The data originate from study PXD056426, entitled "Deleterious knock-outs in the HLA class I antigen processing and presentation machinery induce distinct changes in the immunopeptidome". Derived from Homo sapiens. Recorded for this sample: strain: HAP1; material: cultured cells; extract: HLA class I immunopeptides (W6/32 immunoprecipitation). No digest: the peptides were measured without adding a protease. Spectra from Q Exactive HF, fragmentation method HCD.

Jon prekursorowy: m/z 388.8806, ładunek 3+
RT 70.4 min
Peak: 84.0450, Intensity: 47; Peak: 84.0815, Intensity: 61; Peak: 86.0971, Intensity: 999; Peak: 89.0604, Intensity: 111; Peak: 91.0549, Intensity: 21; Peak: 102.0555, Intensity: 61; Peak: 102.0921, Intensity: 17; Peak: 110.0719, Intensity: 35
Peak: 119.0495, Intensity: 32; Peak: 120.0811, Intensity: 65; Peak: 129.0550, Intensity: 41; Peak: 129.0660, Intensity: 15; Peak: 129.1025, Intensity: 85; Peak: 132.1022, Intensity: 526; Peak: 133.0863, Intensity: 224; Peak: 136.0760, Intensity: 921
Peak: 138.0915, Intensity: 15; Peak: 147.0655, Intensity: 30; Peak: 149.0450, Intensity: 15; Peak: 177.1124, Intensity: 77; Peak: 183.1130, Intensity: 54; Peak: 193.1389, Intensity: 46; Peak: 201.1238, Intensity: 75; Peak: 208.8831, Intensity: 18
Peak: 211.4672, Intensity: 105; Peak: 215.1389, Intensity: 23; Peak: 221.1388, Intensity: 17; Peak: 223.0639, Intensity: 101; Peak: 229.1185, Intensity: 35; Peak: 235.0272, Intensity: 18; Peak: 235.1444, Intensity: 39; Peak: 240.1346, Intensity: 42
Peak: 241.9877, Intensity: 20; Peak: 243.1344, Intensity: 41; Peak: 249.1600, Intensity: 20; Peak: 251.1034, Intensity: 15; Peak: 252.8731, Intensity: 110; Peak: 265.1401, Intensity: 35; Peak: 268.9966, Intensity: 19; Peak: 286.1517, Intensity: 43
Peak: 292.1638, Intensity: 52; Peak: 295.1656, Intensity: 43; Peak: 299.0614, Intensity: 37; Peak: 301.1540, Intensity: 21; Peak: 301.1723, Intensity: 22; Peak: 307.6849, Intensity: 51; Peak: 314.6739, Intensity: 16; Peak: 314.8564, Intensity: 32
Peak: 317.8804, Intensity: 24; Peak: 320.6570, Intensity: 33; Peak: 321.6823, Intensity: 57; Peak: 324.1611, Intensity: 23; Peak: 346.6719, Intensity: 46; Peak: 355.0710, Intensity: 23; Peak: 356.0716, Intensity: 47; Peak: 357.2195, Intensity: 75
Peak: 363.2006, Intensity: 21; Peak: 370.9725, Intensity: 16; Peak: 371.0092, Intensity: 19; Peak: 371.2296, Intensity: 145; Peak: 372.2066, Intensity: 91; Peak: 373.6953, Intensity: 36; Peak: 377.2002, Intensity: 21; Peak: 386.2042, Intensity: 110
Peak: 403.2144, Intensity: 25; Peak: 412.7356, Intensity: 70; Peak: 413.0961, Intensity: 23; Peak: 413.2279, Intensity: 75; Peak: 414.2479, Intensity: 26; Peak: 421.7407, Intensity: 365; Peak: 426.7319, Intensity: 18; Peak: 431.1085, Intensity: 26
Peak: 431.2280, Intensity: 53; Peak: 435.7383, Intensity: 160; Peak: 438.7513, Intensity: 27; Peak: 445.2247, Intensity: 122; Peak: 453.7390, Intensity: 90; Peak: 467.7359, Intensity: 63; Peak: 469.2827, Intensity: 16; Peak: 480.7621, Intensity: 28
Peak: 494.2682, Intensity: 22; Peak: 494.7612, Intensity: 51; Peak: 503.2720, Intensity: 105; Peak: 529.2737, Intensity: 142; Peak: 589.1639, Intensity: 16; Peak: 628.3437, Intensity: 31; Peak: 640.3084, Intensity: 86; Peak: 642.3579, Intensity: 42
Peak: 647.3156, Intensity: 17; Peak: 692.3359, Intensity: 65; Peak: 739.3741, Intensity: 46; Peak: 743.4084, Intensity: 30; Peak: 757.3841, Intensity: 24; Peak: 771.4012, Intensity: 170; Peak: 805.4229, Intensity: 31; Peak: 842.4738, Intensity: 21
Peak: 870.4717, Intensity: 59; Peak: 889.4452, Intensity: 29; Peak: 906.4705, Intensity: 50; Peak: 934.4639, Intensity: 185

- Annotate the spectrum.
  y_1 (132.1022), y_2 (295.1656), b_2 (286.1517), b_3 (414.2479), b_4 (529.2737), b_4 2+ (265.1401), b_5 (642.3579), b_5 2+ (321.6823), b_6 (771.4012), b_6 2+ (386.2042), b_7 (870.4717), b_7 2+ (435.7383), b_6-H2O 2+ (377.2002), b_7-H2O 2+ (426.7319), a_6 (743.4084), a_7 (842.4738), internal-DL-CO (201.1238), internal-LE-CO (215.1389), internal-DL (229.1185), internal-LE (243.1344), imm E-H2O (84.0450), imm K-NH3 (84.0815), imm L/I (86.0971), imm E (102.0555), imm Y (136.0760)

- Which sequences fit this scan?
  REKDLEVYL
Confidence in the match: 99%

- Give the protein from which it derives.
  Nischarin (NISCH, Q9Y2I1), residues 88 to 96.

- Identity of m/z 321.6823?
  Ion: b_5 2+. m/z: 321.6823. Corresponds to the first 5 residues (REKDL), charge 2+.

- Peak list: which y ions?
  y1 and y2.

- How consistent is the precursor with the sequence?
  Theory gives m/z 388.8802; the error is then +1.1 ppm.